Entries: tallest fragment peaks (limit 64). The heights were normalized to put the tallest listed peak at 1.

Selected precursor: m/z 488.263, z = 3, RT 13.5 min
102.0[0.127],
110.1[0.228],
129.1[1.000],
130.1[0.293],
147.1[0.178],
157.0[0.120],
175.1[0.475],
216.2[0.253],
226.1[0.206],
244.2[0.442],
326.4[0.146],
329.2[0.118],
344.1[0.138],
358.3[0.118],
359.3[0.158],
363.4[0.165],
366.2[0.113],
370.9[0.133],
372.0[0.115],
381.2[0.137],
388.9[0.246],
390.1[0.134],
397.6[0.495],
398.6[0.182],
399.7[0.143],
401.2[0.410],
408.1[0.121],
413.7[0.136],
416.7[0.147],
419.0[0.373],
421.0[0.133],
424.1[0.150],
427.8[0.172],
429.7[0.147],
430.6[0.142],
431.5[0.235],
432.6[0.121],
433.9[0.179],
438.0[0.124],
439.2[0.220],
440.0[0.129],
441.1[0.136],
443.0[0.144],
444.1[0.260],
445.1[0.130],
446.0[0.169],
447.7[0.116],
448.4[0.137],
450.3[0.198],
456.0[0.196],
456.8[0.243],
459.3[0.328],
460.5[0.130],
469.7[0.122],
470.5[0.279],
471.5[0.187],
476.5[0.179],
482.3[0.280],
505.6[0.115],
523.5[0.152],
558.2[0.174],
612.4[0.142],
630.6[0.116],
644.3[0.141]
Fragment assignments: y1 (147.1), y2 (244.2), y4 (459.3), y5 (558.2), y9++ (523.5), b7++ (388.9), y1-H2O (129.1), a2 (175.1), y4 isotope (460.5)
Suggested sequence: DSSKKTEEVSKPK, 0.99
PTMs: none
Formula: C61H107N17O24
Calculated monoisotopic mass: 1461.7675 Da
Intensity explained: 24%
Backbone bonds with an ion: 6 of 12
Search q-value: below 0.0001
Organism: Mus musculus
Neutral mass: 1461.767 Da

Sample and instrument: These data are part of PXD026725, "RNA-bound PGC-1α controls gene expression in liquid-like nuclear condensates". The origin of the sample is Mus musculus. Protease for the digest: trypsin. Expect fragment mass errors of up to 0.5 m/z.